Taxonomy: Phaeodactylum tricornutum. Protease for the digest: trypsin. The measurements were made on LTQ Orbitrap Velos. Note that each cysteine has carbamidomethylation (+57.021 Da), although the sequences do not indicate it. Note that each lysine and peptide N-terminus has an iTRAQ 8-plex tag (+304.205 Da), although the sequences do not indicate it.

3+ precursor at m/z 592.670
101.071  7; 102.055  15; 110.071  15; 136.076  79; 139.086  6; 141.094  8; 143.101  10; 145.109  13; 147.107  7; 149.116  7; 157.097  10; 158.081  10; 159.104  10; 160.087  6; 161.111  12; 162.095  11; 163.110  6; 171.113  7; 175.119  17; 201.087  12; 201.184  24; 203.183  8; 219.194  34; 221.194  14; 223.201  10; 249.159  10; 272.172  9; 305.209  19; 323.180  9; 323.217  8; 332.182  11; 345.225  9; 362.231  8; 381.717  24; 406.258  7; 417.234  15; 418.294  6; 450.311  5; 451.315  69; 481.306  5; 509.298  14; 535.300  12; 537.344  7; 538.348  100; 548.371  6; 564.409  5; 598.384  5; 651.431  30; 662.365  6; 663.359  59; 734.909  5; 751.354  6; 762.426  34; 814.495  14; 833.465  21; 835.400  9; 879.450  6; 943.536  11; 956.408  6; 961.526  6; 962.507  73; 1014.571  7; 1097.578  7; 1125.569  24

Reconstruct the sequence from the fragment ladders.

Neutral precursor mass: 1774.988 Da, from m/z 592.670 at charge 3+.

Starting from water plus a proton (19.018), the y series reads from the C-terminus:
y1 451.315: +432.297 = K(+304.21)
y2 538.348: +87.033 = S
y3 651.431: +113.083 = L/I
y4 814.495: +163.064 = Y
y5 943.536: +129.041 = E
y6 1014.571: +71.035 = A
Taking the last y ion from MH+ leaves 761.42 = an open gap

The b ions, taken from the N-terminus, build up from a proton (1.007):
b1 406.258: +405.251 = T with the terminal +304.21
b2 535.300: +129.042 = E
b3 663.359: +128.059 = Q
b4 762.426: +99.067 = V
b5 833.465: +71.039 = A
b6 962.507: +129.042 = E
b7 1125.569: +163.062 = Y
What remains between the final b ion and the whole peptide (MH+, less water)? 632.42 = an open gap

Peptide match TEQVAEYISK; calc. mass 1774.993 Da. Telling L from I takes more than these masses.

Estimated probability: 0.99
Fragment assignments: 101.071: Imm-Q | 102.055: Imm-E | 136.076: Imm-Y | 171.113: internal VA | 201.087: internal AE | 305.209: whole tag | 406.258: b1 | 451.315: y1 | 535.300: b2 | 538.348: y2 | 651.431: y3 | 663.359: b3 | 762.426: b4 | 814.495: y4 | 833.465: b5 | 943.536: y5 | 962.507: b6 | 1014.571: y6 | 1097.578: a7 | 1125.569: b7